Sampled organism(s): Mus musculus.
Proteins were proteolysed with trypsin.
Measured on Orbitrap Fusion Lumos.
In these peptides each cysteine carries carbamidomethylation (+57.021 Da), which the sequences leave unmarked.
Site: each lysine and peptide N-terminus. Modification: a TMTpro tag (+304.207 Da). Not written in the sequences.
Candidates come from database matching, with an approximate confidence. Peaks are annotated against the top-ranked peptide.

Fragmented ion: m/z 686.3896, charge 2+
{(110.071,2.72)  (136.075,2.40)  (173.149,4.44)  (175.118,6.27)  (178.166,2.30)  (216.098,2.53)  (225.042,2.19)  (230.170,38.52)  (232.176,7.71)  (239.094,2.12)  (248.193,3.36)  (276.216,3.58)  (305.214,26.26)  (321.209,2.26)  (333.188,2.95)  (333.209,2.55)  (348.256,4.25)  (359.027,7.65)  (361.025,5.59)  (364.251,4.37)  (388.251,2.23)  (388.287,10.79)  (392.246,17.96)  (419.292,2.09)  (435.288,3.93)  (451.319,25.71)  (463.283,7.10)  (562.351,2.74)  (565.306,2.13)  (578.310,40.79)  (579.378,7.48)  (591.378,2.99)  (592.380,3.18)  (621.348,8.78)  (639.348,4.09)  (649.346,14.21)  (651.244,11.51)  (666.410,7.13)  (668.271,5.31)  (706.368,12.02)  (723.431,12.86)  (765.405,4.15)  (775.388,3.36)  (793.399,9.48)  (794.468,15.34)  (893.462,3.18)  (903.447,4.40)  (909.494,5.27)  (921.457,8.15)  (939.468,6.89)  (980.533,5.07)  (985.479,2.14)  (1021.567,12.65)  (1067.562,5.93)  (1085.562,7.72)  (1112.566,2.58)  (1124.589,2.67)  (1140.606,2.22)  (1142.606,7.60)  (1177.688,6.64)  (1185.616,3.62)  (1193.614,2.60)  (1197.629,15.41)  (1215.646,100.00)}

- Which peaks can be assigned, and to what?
  216.098 = internal AGS | 305.214 = tag ion | 364.251 = a1 | 392.246 = b1 | 435.288 = a2 | 451.319 = y1 | 463.283 = b2 | 562.351 = y2-NH3 | 578.310 = b3 | 579.378 = y2 | 621.348 = a4 | 649.346 = b4 | 666.410 = y3 | 706.368 = b5 | 723.431 = y4 | 765.405 = a6 | 775.388 = b6-H2O | 793.399 = b6 | 794.468 = y5 | 893.462 = a7 | 903.447 = b7-H2O | 909.494 = y6 | 921.457 = b7 | 980.533 = y7

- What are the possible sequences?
  - SADAGSQK	99%